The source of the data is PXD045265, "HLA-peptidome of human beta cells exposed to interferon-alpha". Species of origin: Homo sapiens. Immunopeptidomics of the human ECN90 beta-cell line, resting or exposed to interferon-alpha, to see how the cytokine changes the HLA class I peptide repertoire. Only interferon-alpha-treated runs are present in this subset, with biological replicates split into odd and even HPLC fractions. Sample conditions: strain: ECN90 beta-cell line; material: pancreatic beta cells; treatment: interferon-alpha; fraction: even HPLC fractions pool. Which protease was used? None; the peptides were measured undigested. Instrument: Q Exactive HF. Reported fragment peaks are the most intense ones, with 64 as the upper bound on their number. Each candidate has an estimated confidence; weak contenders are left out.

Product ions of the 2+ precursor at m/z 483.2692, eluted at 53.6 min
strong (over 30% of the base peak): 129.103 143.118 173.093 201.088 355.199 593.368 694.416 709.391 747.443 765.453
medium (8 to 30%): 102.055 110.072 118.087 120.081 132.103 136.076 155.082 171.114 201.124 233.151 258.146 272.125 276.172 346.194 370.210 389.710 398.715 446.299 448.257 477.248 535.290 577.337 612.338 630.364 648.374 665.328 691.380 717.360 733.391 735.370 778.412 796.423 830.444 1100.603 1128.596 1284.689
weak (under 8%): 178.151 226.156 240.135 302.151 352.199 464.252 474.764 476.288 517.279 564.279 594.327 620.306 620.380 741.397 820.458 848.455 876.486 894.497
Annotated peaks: 118.087 -> y1 | 446.299 -> y4 | 593.368 -> y5 | 694.416 -> y6 | 765.453 -> y7 | 894.497 -> y8 | 201.088 -> b2 | 272.125 -> b3 | 735.370 -> b7 | 848.455 -> b8 | 747.443 -> y7-H2O | 876.486 -> y8-H2O | 717.360 -> b7-H2O | 830.444 -> b8-H2O | 173.093 -> a2 | 820.458 -> a8 | 201.124 -> int. SL | 276.172 -> int. FK | 448.257 -> int. ATFK | 464.252 -> int. TFKS | 476.288 -> int. FKSL | 102.055 -> immonium E | 120.081 -> immonium F
Sequence: AEATFKSLV
Est. probability: 0.99
Mods: none
Molecular formula: C44H72N10O14
Theoretical neutral mass: 964.5229 Da
Matched intensity: 47%
Cleavages seen: 7 of 8
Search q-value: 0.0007
Source protein: Ubiquitin-conjugating enzyme E2Q-like protein 1 (UBE2QL1, A1L167)
Observed mass: 964.524 Da